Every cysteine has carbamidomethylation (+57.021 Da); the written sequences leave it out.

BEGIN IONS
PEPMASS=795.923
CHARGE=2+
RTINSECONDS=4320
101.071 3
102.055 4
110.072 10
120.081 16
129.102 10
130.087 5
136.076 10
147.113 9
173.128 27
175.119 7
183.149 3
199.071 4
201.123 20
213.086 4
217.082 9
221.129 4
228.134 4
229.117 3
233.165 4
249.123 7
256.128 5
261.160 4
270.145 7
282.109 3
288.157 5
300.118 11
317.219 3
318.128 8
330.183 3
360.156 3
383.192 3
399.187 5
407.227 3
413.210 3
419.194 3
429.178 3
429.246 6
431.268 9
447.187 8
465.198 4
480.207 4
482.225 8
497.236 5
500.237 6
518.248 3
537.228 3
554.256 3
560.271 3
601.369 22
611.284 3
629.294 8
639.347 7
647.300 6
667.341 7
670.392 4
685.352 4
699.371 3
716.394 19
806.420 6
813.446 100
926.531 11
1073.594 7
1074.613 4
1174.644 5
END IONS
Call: SLSETFLPN(+0.98)GINGIK
Confidence: 99%
Elemental formula: C71H115N17O24
Calculated monoisotopic mass: 1589.8301 Da
Share of listed intensity explained: 74%
Bonds covered: 11 of 14
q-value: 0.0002
Protein: Metalloreductase STEAP2 (STEAP2, Q8NFT2)
Location: 12-26
Species: Homo sapiens
Precursor neutral mass: 1589.831 Da
Residues whose order the peaks leave open: S1-L2, G10-I11, G13-I14
Assigned peaks:
imm E: 102.055
imm F: 120.081
y1-H2O: 129.102
y1-NH3: 130.087
y1: 147.113
a2: 173.128
int(SE-H2O): 199.071
b2: 201.123
int(PN(+0.98)): 213.086
int(SE): 217.082
int(TF-CO): 221.129
int(IN): 228.134
int(FL-CO): 233.165
int(TF): 249.123
int(FL): 261.160
b3-H2O: 270.145
b3: 288.157
int(SET-H2O): 300.118
y3: 317.219
int(SET): 318.128
int(LPN(+0.98)G): 383.192
b4-H2O: 399.187
y8++: 407.227
y4: 431.268
int(SETF): 465.198
int(PN(+0.98)GIN): 497.236
b5-H2O: 500.237
b5: 518.248
int(PN(+0.98)GING): 554.256
y6: 601.369
b6-H2O: 647.300
y7-NH3: 699.371
y7: 716.394
y8: 813.446
y9: 926.531
y10: 1073.594
y11: 1174.644

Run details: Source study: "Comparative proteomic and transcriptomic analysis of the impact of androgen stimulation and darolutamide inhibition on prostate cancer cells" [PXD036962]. Taxon: Homo sapiens. Sample conditions: strain: VCaP; material: prostate cancer cell line. Protease: trypsin. Mass spectrometer: Q Exactive Plus. Fragmentation method: HCD.